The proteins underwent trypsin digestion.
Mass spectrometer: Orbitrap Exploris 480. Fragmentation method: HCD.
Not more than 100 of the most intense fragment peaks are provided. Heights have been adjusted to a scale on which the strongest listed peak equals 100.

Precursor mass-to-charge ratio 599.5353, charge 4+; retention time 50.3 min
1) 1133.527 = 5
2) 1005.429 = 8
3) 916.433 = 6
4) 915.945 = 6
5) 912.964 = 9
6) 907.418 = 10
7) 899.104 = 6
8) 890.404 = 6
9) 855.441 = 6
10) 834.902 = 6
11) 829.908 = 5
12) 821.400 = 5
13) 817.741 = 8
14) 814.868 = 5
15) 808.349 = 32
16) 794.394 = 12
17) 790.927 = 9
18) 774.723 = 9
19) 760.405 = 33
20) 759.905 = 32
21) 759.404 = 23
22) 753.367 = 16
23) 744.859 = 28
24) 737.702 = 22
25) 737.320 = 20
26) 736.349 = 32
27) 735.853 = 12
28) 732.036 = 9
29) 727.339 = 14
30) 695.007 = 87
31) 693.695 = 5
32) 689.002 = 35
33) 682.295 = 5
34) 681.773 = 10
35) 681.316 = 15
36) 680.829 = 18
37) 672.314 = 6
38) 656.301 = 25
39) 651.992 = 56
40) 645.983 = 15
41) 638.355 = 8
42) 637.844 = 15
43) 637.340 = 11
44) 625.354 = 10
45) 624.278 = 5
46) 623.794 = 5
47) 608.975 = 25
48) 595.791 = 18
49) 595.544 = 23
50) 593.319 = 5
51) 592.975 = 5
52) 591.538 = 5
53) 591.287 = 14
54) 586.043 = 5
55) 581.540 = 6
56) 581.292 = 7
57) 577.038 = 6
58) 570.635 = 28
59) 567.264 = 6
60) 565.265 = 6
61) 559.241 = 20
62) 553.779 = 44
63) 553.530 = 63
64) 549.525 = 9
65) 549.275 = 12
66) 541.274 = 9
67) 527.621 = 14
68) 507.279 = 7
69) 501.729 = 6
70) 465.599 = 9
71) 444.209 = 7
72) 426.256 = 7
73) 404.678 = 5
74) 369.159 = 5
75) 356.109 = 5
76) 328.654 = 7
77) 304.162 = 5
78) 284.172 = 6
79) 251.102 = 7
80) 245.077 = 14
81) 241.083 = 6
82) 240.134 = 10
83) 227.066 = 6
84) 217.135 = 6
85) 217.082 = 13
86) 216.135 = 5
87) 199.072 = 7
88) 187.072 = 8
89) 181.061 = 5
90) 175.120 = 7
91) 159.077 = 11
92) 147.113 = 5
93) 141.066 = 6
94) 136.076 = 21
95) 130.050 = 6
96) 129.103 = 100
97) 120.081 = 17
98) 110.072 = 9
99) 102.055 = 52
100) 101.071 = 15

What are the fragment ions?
[(147.11, "y1+ +K"), (284.17, "y2+ +H"), (541.27, "y5+ +DAA"), (656.30, "y6+ +N[Deamidated]"), (328.65, "y6++"), (727.34, "y7+ +A"), (890.40, "y8+ +Y"), (1005.43, "y9+ +D"), (1133.53, "y10+ +K"), (567.26, "y10++"), (680.83, "y12++ +NI"), (744.86, "y13++ +Q"), (794.39, "y14++ +V"), (829.91, "y15++ +A"), (915.95, "y17++ +GD"), (216.14, "b2+ +SK"), (565.27, "b5+ +DYA"), (369.16, "b7++ +GD"), (808.35, "b8+ +A"), (404.68, "b8++"), (907.42, "b9+ +V"), (753.37, "b14++"), (834.90, "b15++ +Y"), (129.10, "y1-H2O+"), (672.31, "y12-NH3++"), (735.85, "y13-H2O++"), (736.35, "y13-NH3++"), (821.40, "y15-NH3++"), (101.07, "imm(Q)"), (110.07, "imm(H)"), (136.08, "imm(Y)")]

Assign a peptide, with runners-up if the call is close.
SKDYAGDAVQNIKDYAN[Deamidated]DAAHK
Reliability: 0.98

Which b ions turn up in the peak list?
b2, b5, b7, b8, b9, b14 and b15.

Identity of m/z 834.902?
At m/z 834.902 the ion is b15++, which denotes the first 15 residues (SKDYAGDAVQNIKDY), charge 2+.

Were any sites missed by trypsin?
No cut occurred after K2 and K13, so the count is 2.